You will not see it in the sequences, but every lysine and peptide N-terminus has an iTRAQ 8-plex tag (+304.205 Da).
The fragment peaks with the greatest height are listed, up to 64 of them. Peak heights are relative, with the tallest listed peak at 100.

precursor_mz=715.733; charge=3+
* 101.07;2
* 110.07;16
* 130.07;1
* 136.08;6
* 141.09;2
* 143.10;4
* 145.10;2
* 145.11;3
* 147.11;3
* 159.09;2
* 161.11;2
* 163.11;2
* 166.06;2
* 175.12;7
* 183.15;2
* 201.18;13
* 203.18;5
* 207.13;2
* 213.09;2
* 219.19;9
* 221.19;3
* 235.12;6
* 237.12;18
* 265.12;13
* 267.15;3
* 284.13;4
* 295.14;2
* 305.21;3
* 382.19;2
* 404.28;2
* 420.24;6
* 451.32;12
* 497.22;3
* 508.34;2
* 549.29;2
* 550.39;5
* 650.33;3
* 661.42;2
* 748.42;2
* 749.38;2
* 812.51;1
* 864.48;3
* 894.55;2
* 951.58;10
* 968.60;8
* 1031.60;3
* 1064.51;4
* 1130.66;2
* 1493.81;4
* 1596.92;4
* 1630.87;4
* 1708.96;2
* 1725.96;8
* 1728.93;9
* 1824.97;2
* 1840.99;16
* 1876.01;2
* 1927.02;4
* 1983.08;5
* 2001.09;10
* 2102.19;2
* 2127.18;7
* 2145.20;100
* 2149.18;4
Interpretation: DETVNSNIPTNLRVLR (confidence 0.75)
Observed mass: 2144.177 Da
Labelled peaks: 2145.20 prec, 1840.99 b14-NH3, 951.58 y8-NH3, 968.60 y8, 1725.96 y15, 175.12 y1, 420.24 b1, 1064.51 b7, 1596.92 y14, 305.21 intact tag, 650.33 b3, 549.29 b2, 1708.96 y15-NH3

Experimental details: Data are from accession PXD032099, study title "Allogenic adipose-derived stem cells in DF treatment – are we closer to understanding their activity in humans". The analysed material came from Homo sapiens. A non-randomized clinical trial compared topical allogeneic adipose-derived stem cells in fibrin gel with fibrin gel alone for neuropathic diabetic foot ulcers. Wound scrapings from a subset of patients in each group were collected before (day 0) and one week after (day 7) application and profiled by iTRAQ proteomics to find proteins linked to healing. The sample: material: wound scraping; clinical group: neuropathic diabetic foot ulcer. The protease used was trypsin. Instrument for these spectra: Q Exactive. Charge deconvolution was applied to those fragments whose charge was readable.